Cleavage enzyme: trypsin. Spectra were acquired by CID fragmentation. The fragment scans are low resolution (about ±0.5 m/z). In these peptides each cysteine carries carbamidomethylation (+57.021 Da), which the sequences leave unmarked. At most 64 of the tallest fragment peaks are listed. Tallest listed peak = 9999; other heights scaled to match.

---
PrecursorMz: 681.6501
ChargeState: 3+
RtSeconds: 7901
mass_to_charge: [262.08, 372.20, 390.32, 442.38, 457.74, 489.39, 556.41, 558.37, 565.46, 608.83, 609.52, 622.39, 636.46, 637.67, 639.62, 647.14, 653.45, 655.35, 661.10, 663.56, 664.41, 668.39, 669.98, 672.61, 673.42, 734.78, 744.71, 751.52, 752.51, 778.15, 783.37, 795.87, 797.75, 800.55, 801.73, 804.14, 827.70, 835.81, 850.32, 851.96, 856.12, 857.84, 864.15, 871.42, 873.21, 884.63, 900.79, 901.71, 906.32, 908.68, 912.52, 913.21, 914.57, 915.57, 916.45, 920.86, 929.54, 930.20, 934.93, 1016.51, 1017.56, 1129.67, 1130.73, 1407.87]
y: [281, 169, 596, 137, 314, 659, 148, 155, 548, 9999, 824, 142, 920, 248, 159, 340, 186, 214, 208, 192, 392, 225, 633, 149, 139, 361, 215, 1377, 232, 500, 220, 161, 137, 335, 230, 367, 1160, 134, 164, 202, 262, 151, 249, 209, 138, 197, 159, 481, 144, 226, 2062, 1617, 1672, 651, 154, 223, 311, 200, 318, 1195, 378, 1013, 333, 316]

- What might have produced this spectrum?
  NANEEELTDIYDFVQSR
How sure: 0.99

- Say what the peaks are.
  390.32 y3, 489.39 y4, 558.37 b5, 565.46 b10^2, 636.46 y5, 647.14 b11^2, 669.98 y11-H2O^2, 751.52 y6, 752.51 y6 M+1, 778.15 b13^2, 783.37 b7-NH3, 800.55 b7, 827.70 b14^2, 914.57 y7, 915.57 y7 M+1, 929.54 y15^2, 1016.51 b9, 1017.56 b9 M+1, 1129.67 b10, 1130.73 b10 M+1